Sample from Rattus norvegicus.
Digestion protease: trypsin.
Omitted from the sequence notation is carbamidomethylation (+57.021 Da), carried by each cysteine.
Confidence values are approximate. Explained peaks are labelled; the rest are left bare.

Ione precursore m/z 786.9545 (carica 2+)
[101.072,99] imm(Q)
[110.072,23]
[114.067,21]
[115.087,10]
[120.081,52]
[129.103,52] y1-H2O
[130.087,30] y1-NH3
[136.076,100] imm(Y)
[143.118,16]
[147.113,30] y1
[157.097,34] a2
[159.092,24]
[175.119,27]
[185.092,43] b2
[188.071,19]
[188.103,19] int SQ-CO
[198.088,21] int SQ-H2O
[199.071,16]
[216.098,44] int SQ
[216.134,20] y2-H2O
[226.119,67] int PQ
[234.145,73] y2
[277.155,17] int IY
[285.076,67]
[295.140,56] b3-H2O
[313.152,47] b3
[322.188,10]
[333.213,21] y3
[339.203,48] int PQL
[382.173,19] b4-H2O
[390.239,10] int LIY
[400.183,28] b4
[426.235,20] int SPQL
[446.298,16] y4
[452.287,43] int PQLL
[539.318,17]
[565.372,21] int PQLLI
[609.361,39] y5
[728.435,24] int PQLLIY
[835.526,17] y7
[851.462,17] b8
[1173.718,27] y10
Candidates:
  PSQSPQLLIYLVSK [99%]
Modified residues: none | Formula: C73H121N17O21 | Share of listed intensity explained: 79% | Bonds covered: 10 of 13 | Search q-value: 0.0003 | From protein: Ig-like domain-containing protein (ENSRNOG00000065564, D3ZE08) | Location: 49-62 | Taxon: Rattus norvegicus | Observed mass: 1571.894 Da | Order not fixed by the main ion series: P1-S2, P5-L7